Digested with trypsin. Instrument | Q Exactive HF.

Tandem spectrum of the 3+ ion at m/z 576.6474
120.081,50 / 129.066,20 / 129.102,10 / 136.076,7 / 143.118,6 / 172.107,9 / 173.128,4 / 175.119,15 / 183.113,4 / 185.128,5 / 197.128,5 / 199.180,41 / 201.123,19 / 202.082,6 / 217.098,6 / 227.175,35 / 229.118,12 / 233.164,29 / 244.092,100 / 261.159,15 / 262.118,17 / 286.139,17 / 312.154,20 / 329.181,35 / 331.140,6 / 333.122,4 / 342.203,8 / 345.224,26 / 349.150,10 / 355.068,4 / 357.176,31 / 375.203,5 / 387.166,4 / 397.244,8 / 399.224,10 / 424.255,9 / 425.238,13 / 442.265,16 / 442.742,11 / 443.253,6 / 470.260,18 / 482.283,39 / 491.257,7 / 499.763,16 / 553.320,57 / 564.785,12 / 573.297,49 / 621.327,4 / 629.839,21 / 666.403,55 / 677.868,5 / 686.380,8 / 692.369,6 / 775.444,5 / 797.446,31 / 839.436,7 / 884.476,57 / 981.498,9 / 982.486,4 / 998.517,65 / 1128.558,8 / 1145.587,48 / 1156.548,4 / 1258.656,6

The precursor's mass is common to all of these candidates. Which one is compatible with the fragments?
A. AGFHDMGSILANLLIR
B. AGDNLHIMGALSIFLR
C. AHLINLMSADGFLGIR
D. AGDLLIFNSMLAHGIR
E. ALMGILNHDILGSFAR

D - AGDLLIFNSMLAHGIR.

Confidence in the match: 99%
Peak identities: 120.081: imm. F | 129.066: b2 | 175.119: y1 | 185.128: internal LA | 199.180: internal LL-28 | 201.123: internal DL-28 | 202.082: internal NS | 227.175: internal LL | 229.118: internal DL | 233.164: internal IF-28 | 244.092: b3 | 261.159: internal IF | 262.118: internal FN | 286.139: internal GDL | 329.181: a4 | 331.140: internal FNS-18 | 333.122: internal NSM | 342.203: internal DLL | 345.224: y3 | 349.150: internal FNS | 357.176: b4 | 375.203: internal IFN | 399.224: y7(2+) | 442.265: a5 | 442.742: y8(2+) | 470.260: b5 | 482.283: y4 | 499.763: y9(2+) | 553.320: y5 | 564.785: y10-17(2+) | 573.297: y10(2+) | 621.327: y11-17(2+) | 629.839: y11(2+) | 666.403: y6 | 677.868: y12-17(2+) | 686.380: y12(2+) | 797.446: y7 | 884.476: y8 | 981.498: y9-17 | 998.517: y9 | 1128.558: y10-17 | 1145.587: y10